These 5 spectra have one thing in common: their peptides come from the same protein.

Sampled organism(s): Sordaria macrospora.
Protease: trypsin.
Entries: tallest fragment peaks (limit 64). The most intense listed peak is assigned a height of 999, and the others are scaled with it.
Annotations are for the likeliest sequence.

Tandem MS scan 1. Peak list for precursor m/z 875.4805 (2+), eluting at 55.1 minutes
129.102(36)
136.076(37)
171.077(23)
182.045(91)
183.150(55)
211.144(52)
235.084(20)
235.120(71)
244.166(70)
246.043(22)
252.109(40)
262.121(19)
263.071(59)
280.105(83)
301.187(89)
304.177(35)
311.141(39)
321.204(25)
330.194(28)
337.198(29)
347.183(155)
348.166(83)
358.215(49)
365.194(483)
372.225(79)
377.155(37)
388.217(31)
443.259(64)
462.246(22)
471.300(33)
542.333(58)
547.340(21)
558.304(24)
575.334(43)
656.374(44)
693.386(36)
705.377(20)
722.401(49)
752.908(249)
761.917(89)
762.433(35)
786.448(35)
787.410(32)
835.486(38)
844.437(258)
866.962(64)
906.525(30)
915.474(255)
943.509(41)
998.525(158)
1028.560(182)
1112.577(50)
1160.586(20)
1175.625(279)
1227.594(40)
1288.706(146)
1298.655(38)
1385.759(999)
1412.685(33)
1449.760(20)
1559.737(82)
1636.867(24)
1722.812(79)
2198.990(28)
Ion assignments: 244.166 (y2 +PK) | 301.187 (y3 +G) | 372.225 (y4 +A) | 443.259 (y5 +A) | 542.333 (y6 +V) | 656.374 (y7 +N) | 787.410 (y8 +M) | 844.437 (y9 +G) | 915.474 (y10 +A) | 1028.560 (y11 +L) | 1175.625 (y12 +F) | 1288.706 (y13 +I) | 1385.759 (y14 +P) | 693.386 (y14++) | 761.917 (y15++ +H) | 1636.867 (y16 +N) | 365.194 (b3 +INH) | 462.246 (b4 +P) | 575.334 (b5 +I) | 722.401 (b6 +F) | 835.486 (b7 +L) | 906.525 (b8 +A) | 1449.760 (b14) | 129.102 (y1-H2O) | 347.183 (b3-H2O) | 348.166 (b3-NH3) | 558.304 (b5-NH3) | 705.377 (b6-NH3) | 337.198 (a3) | 547.340 (a5) | 866.962 (prec-NH3++) | 183.150 (internal PI-CO) | 211.144 (internal PI) | 235.120 (internal HP) | 252.109 (internal NH) | 358.215 (internal PIF) | 471.300 (internal PIFL)
Leading candidate: INHPIFLAGMNVAAGPK [99%]

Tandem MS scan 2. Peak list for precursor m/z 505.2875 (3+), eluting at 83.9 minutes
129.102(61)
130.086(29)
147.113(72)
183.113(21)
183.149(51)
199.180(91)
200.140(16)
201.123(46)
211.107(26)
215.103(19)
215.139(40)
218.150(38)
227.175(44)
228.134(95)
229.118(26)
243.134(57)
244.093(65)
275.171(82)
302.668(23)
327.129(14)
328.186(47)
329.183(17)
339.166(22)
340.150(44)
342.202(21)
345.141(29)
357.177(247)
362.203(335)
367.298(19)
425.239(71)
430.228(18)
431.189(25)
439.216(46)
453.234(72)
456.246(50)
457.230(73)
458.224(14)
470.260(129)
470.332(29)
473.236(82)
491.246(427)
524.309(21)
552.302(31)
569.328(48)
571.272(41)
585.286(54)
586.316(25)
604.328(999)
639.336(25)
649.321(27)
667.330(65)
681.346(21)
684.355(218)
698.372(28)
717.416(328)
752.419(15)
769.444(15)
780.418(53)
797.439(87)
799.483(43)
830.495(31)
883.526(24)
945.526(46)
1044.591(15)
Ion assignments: 147.113 (y1 +K) | 218.150 (y2 +A) | 275.171 (y3 +G) | 362.203 (y4 +S) | 491.246 (y5 +E) | 604.328 (y6 +I) | 302.668 (y6++) | 717.416 (y7 +I) | 830.495 (y8 +I) | 945.526 (y9 +D) | 1044.591 (y10 +V) | 228.134 (b2 +LN) | 357.177 (b3 +E) | 470.260 (b4 +L) | 569.328 (b5 +V) | 684.355 (b6 +D) | 797.439 (b7 +I) | 129.102 (y1-H2O) | 130.086 (y1-NH3) | 201.123 (y2-NH3) | 473.236 (y5-H2O) | 586.316 (y6-H2O) | 211.107 (b2-NH3) | 339.166 (b3-H2O) | 340.150 (b3-NH3) | 453.234 (b4-NH3) | 552.302 (b5-NH3) | 667.330 (b6-NH3) | 780.418 (b7-NH3) | 200.140 (a2) | 329.183 (a3) | 769.444 (a7) | 199.180 (internal II-CO) | 215.103 (internal VD) | 215.139 (internal EL-CO) | 227.175 (internal II) | 229.118 (internal DI) | 243.134 (internal EL) | 244.093 (internal NE) | 328.186 (internal LVD) | 342.202 (internal ELV) | 345.141 (internal ESGA) | 456.246 (internal NELV) | 457.230 (internal ELVD)
Leading candidate: LNELVDIIIESGAK [99%]

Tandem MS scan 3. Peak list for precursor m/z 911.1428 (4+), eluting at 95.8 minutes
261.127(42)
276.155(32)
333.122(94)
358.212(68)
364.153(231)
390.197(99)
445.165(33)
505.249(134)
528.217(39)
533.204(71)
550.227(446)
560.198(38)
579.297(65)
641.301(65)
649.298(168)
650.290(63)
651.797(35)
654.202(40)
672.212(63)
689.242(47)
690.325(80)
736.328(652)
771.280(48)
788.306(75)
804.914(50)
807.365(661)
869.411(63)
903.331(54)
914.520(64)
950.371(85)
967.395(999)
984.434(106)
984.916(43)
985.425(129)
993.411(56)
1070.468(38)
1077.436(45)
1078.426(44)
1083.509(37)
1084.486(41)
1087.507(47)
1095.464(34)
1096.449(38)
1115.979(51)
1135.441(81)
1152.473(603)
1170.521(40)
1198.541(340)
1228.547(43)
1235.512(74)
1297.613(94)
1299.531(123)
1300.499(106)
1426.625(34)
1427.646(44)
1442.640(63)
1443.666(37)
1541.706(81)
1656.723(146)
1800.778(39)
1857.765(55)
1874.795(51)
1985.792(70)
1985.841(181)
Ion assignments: 276.155 (y2 +EK) | 390.197 (y3 +N) | 550.227 (y4 +C(cam)) | 649.298 (y5 +V) | 736.328 (y6 +S) | 807.365 (y7 +A) | 967.395 (y8 +C(cam)) | 1095.464 (y9 +Q) | 1152.473 (y10 +G) | 1299.531 (y11 +M(ox)) | 1656.723 (y14 +PFL) | 1427.646 (y24++) | 1541.706 (y26++ +EV) | 445.165 (b5) | 560.198 (b6 +D) | 689.242 (b7 +E) | 788.306 (b8 +V) | 903.331 (b9 +D) | 1857.765 (b17) | 1985.841 (b18 +Q) | 993.411 (b18++) | 533.204 (y4-NH3) | 950.371 (y8-NH3) | 1077.436 (y9-H2O) | 1078.426 (y9-NH3) | 1135.441 (y10-NH3) | 1235.512 (y11-CH4SO) | 672.212 (b7-NH3) | 771.280 (b8-NH3) | 984.434 (b18-H2O++) | 984.916 (b18-NH3++) | 261.127 (internal LM(ox)) | 333.122 (internal M(ox)GQ) | 358.212 (internal PFL) | 505.249 (internal PFLM(ox)) | 528.217 (internal DHFQ) | 690.325 (internal PFLM(ox)GQ)
Leading candidate: ADNGSDEVDVDDLLDHFQPFLM(ox)GQC(cam)ASVC(cam)NEK [99%]

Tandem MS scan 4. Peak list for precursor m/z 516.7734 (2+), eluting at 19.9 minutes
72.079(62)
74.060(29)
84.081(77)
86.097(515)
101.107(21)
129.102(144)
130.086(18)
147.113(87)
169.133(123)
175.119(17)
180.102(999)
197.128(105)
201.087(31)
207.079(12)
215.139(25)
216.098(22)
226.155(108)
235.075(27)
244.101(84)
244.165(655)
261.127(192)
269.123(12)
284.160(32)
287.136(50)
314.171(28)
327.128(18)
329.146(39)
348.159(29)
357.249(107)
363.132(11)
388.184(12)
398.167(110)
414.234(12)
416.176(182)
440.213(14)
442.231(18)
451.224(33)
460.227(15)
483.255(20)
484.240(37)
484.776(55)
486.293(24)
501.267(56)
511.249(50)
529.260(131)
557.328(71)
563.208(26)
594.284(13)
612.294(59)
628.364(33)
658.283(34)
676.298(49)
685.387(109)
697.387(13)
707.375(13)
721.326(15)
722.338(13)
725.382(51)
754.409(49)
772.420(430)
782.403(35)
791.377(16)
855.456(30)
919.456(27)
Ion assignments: 147.113 (y1 +K) | 244.165 (y2 +P) | 357.249 (y3 +I) | 486.293 (y4 +E) | 557.328 (y5 +A) | 628.364 (y6 +A) | 685.387 (y7 +G) | 772.420 (y8 +S) | 919.456 (y9 +M(ox)) | 460.227 (y9++) | 261.127 (b2 +LM(ox)) | 348.159 (b3 +S) | 676.298 (b7) | 129.102 (y1-H2O) | 130.086 (y1-NH3) | 226.155 (y2-H2O) | 754.409 (y8-H2O) | 855.456 (y9-CH4SO) | 451.224 (y9-H2O++) | 197.128 (b2-CH4SO) | 284.160 (b3-CH4SO) | 483.255 (b6-CH4SO) | 612.294 (b7-CH4SO) | 658.283 (b7-H2O) | 725.382 (b8-CH4SO) | 484.776 (prec-CH4SO++) | 201.087 (internal AE) | 207.079 (internal M(ox)S-CO) | 216.098 (internal SGA) | 235.075 (internal M(ox)S) | 287.136 (internal SGAA) | 314.171 (internal AEI) | 329.146 (internal GAAE) | 363.132 (internal M(ox)SGA) | 84.081 (K-NH3 immonium) | 86.097 (L/I immonium) | 101.107 (K immonium)
Leading candidate: LM(ox)SGAAEIPK [99%]

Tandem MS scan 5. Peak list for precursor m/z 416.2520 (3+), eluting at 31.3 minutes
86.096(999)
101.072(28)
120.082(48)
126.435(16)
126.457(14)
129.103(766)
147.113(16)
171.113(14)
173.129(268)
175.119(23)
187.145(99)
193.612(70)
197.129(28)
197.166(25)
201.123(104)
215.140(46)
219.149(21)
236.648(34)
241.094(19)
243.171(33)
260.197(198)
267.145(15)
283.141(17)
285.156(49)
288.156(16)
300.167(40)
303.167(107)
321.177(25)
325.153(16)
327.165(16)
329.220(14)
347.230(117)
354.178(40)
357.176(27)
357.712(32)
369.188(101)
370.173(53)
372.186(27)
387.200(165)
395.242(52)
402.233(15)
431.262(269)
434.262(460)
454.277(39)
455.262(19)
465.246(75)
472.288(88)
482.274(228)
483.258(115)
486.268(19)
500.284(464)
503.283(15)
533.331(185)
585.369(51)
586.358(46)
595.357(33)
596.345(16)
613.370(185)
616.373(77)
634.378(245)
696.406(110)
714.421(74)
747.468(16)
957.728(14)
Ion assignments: 260.197 (y2 +KL) | 347.230 (y3 +S) | 434.262 (y4 +S) | 533.331 (y5 +V) | 634.378 (y6 +T) | 747.468 (y7 +I) | 300.167 (b3 +KGN) | 387.200 (b4 +S) | 500.284 (b5 +L) | 613.370 (b6 +I) | 714.421 (b7 +T) | 357.712 (b7++) | 243.171 (y2-NH3) | 329.220 (y3-H2O) | 616.373 (y6-H2O) | 283.141 (b3-NH3) | 369.188 (b4-H2O) | 370.173 (b4-NH3) | 482.274 (b5-H2O) | 483.258 (b5-NH3) | 595.357 (b6-H2O) | 596.345 (b6-NH3) | 696.406 (b7-H2O) | 472.288 (a5) | 173.129 (internal SL-CO) | 187.145 (internal IT-CO) | 197.129 (internal IT-H2O) | 201.123 (internal SL) | 215.140 (internal IT) | 285.156 (internal SSK-H2O) | 288.156 (internal TVS) | 303.167 (internal SSK) | 372.186 (internal GNSL) | 402.233 (internal VSSK) | 86.096 (L/I immonium)
Leading candidate: KGNSLITVSSKL [99%]

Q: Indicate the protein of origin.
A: Nitronate monooxygenase domain-containing protein (SMACR_01661, A0A8S9A171).

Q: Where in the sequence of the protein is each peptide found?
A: INHPIFLAGMNVAAGPK (17-33), LNELVDIIIESGAK (100-113), LMSGAAEIPK (300-309), ADNGSDEVDVDDLLDHFQPFLMGQCASVCNEK (317-348), KGNSLITVSSKL (368-379).

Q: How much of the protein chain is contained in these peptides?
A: Together they cover 85 out of 379 residues (22%).